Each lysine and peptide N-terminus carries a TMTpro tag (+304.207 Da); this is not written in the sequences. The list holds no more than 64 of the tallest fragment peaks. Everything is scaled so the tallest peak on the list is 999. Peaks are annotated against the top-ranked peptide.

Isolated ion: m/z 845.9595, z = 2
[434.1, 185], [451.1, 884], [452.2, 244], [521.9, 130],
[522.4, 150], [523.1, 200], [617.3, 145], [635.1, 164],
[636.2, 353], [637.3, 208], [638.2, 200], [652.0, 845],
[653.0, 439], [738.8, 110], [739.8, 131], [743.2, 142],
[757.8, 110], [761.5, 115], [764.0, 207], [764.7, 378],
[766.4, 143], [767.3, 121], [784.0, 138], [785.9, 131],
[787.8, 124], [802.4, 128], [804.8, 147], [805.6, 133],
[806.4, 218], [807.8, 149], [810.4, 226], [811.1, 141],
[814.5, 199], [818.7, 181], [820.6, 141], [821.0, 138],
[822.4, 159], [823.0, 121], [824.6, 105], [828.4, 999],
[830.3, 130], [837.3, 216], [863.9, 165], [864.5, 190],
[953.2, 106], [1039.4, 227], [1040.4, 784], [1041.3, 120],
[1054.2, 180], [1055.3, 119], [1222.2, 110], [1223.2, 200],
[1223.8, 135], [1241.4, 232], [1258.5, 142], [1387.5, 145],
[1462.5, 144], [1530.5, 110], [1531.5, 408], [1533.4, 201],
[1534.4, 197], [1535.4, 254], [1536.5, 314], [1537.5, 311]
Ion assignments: y1 +K at 451.1; y4 +ESV at 766.4; y7 +SVS at 1039.4; b1 +E at 434.1; b2 +W[Dioxidation] at 652.0; b6 at 1054.2; y1 iso1 at 452.2; b2 iso1 at 653.0; b6 iso1 at 1055.3
ID: EW[Dioxidation]SVSESVK
Reliability: 90%
PTMs: dioxidation on W2
Elemental formula: C62[13C]14H121N13[15N]4O25
Theoretical neutral mass: 1689.9071 Da
Explained intensity: 23%
Organism: Bacillus phage

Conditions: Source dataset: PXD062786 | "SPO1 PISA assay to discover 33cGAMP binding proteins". Origin (species): Bacillus phage SPO1. Experimental condition: material: phage-infected cell lysate; extract: soluble protein after heat treatment (PISA); multiplexed conditions: buffer control, 3′3′-cGAMP 200 µM, 3′3′-cGG 200 µM; heat gradient 48–58 °C. Protease for the digest: trypsin. Fragmentation was carried out by CID, with Orbitrap Eclipse as the instrument. Fragment masses are of low resolution, good to about 0.5 m/z.